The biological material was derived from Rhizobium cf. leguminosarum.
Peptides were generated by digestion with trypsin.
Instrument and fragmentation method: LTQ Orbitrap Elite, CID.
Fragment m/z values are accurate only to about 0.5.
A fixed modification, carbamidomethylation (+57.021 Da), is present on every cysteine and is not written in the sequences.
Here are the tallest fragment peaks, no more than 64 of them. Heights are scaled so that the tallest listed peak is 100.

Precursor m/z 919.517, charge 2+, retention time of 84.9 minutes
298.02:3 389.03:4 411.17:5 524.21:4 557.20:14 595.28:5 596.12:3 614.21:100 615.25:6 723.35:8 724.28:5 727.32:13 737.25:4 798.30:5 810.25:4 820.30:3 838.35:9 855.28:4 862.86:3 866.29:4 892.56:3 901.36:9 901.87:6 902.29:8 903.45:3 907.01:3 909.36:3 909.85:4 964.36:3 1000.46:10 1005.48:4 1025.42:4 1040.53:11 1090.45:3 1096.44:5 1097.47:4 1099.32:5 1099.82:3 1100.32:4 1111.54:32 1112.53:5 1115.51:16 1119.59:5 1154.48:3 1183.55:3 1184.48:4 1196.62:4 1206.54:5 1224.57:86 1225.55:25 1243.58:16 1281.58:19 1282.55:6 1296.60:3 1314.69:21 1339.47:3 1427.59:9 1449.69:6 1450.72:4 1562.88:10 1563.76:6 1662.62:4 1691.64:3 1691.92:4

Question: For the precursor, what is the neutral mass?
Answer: Mass (neutral) 1837.019 Da, computed as (m/z − 1.00728) × 2.

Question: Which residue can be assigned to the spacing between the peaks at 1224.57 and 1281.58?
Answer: Measured gap 57.01 versus residue mass 57.02: a match to glycine (G).

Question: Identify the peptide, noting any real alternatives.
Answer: ALIILAQDSDAIGPAIEK (very high, 99%)

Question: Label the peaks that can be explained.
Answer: 614.21 y6+ | 1224.57 b12+ | 1111.54 b11+ | 1225.55 b12+ iso1 | 1314.69 y13+ | 1281.58 b13+ | 1243.58 y12+ | 1115.51 y11+ | 557.20 y5+ | 727.32 y7+ | 1040.53 b10+ | 1562.88 b16+ | 1000.46 y10+ | 1427.59 y14+ | 838.35 b8+ | 723.35 b7+ | 1282.55 b13+ iso1 | 1563.76 b16+ iso1 | 1449.69 b15+ | 615.25 y6+ iso1 | 411.17 b4+ | 595.28 b6+ | 1206.54 b12-H2O+ | 1112.53 b11+ iso1 | 798.30 y8+ | 389.03 y3+ | 1691.92 b17+ | 1196.62 a12+ | 524.21 b5+ | 1450.72 b15+ iso1 | 1296.60 y13-H2O+ | 298.02 b3+ | 820.30 b8-H2O+